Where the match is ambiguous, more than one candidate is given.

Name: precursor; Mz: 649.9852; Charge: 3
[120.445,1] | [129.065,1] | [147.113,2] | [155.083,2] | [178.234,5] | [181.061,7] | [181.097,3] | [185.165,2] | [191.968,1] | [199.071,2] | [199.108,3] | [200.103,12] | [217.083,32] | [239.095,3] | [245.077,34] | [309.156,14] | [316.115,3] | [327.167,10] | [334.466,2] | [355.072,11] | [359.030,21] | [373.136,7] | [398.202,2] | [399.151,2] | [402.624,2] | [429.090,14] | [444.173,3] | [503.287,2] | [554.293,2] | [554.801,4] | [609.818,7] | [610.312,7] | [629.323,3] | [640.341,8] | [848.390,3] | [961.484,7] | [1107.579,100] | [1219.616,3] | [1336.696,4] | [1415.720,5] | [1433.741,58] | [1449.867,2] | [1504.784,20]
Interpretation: DEAGAAPTQPEQLHDQIK (99%)
Cleavages seen: 10 of 17 | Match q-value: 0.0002 | From protein: DNA-directed RNA polymerase III subunit RPC5 (LOC113494687, A0A7E5VL33) | Residues: 256-273 | Taxon: Trichoplusia ni | Precursor neutral mass: 1946.934 Da | Residues whose order the peaks leave open: D1-E2, T8-Q9, P10-L13, D15-I17
Annotated peaks: 129.07 is internal AG; 147.11 is y1; 181.10 is internal PT-H2O; 199.11 is internal PT; 200.10 is internal AGA; 217.08 is a2; 245.08 is b2; 309.16 is internal PTQ-H2O; 316.12 is b3; 327.17 is internal PTQ; 373.14 is b4; 398.20 is internal APTQ; 444.17 is b5; 503.29 is y4; 554.29 is y9++; 640.34 is y5; 1107.58 is y9; 1336.70 is y11; 1415.72 is y12-H2O; 1433.74 is y12; 1504.78 is y13

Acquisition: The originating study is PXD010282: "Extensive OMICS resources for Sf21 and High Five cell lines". Species listed for the study: Spodoptera frugiperda and Trichoplusia ni. Experimental condition: strain: High Five; material: cells; extract: tryptic peptides, high pH reversed-phase prefractionated; method: MaxQuant Andromeda peak list, HCD FTMS. Protease used: trypsin. These are deconvoluted peaks, so an ion of higher charge, the precursor included, can appear at its 1+ m/z.